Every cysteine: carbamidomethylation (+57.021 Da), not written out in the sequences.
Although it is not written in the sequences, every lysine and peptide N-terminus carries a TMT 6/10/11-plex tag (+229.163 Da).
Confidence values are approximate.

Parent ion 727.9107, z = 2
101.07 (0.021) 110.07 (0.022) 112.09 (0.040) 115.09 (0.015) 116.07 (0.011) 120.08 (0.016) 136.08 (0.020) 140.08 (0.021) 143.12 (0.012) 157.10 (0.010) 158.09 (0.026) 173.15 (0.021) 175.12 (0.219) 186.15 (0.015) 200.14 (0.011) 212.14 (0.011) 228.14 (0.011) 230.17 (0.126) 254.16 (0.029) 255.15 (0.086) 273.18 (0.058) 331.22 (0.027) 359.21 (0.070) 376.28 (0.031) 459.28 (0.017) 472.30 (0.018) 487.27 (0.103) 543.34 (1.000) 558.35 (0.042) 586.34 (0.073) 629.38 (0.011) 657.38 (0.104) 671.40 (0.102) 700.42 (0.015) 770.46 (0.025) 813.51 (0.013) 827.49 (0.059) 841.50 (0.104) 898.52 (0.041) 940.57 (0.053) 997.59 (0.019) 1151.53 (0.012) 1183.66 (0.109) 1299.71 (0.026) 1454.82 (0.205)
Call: EQVAALVGADPR
Confidence: 98%
Chemical formula: C60[13C]4H108N17[15N]O20; Calculated mass: 1453.8092 Da; Precursor mass error: -1.6 ppm; Explained intensity: 49%; Bonds covered: 9 of 11; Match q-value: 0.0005; Protein match: Cysteine desulfurase IscS (iscS, Q0KCH2)
Peaks accounted for: immonium Q = 101.07 | immonium R-NH3 = 112.09 | y(1)-NH3 = 158.09 | y(1) = 175.12 | VGA internal = 228.14 | whole tag = 230.17 | y(2)-H2O = 254.16 | y(2)-NH3 = 255.15 | a(1) = 331.22 | b(1) = 359.21 | a(2) = 459.28 | b(2) = 487.27 | a(3) = 558.35 | b(3) = 586.34 | a(4) = 629.38 | b(4) = 657.38 | a(6) = 813.51 | b(6) = 841.50 | b(7) = 940.57 | b(8) = 997.59 | b(10) = 1183.66 | prec = 1454.82

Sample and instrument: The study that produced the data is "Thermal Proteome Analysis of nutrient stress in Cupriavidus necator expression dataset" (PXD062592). Species sampled: Cupriavidus necator H16. The sample: strain: H16; material: cells. Enzyme: trypsin. Acquisition instrument: Q Exactive. Multiply charged fragments may be listed at their singly charged m/z, since the data were charge-deconvoluted.